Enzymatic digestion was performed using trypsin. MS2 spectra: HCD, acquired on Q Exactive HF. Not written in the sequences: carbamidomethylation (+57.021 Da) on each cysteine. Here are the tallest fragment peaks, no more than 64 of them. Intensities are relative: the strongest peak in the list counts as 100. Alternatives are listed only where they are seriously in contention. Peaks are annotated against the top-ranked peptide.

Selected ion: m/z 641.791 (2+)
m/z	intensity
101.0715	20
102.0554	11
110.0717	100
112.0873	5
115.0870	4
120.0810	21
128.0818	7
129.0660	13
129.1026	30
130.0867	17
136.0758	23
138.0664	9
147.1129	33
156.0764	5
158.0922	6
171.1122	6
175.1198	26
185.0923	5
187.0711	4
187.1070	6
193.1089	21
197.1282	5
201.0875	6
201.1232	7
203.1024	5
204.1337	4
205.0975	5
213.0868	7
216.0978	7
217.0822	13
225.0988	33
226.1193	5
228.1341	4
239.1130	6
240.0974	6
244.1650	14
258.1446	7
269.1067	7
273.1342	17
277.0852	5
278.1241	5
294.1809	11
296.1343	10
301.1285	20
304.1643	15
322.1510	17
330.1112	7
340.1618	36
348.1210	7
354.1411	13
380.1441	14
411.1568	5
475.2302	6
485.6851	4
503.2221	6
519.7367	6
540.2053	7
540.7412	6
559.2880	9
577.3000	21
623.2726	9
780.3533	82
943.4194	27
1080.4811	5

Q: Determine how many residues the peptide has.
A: Residue count: 10.

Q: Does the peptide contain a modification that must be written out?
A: Negative.

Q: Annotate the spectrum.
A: immonium E (102.0554), immonium H (110.0717), immonium R-NH3 (112.0873), immonium Y (136.0758), y1-NH3 (158.0922), y1 (175.1198), b2-H2O (185.0923), b2 (203.1024), SE internal (217.0822), TH internal (239.1130), HY-CO internal (273.1342), HY internal (301.1285), y2 (304.1643), b3-H2O (322.1510), b3 (340.1618), YSE internal (380.1441), a4 (475.2302), b4 (503.2221), y8^2+ (540.7412), y6 (780.3533), y7 (943.4194), y8 (1080.4811)

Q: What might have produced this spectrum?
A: TTHYPYSEER (high)

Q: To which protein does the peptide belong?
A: Beta-glucuronidase (CELE_Y105E8B.9, Q95Q32, Caenorhabditis elegans), residues 373 to 382.

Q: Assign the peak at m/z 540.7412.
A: m/z: 540.7412 | Ion: y8^2+ | Description: the last 8 residues (HYPYSEER), charge 2+

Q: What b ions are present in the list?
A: b2, b3 and b4.

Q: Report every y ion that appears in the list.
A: y1, y2, y6, y7 and y8.